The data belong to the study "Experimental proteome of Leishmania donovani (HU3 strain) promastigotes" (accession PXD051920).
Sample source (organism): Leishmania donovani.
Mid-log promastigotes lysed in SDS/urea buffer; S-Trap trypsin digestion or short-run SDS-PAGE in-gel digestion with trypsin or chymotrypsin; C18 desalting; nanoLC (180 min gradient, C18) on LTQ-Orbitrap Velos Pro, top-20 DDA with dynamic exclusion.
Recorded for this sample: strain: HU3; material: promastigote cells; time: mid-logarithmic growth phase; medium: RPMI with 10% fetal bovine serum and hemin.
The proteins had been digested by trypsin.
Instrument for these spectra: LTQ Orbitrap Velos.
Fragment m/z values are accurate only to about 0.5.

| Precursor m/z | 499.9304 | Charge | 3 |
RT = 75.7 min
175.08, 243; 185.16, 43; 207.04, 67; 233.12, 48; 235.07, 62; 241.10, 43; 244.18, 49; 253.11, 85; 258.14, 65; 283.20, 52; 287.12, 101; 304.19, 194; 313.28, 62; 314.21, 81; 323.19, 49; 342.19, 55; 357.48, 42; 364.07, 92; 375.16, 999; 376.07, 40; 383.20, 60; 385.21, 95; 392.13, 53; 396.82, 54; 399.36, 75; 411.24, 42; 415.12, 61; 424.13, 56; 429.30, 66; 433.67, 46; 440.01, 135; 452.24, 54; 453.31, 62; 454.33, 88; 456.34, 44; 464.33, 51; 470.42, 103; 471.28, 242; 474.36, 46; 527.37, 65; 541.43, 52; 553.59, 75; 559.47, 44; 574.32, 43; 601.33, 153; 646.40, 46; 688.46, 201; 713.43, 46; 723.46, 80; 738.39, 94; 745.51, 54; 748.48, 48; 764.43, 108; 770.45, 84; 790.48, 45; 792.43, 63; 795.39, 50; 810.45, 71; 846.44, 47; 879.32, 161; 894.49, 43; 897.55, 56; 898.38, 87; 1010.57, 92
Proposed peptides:
  SGGIHETQSLLAER (99%)
Mods: none
Monoisotopic mass: 1496.7583 Da
Bonds covered: 7 of 13
Marked peaks: 175.08 y1; 287.12 y2-NH3 or a4; 304.19 y2; 375.16 y3; 376.07 y3 isotope; 452.24 b5; 470.42 y4-H2O; 471.28 y4-NH3 or y13^3; 601.33 y5; 688.46 y6; 792.43 b8-H2O; 810.45 b8; 897.55 b9; 1010.57 b10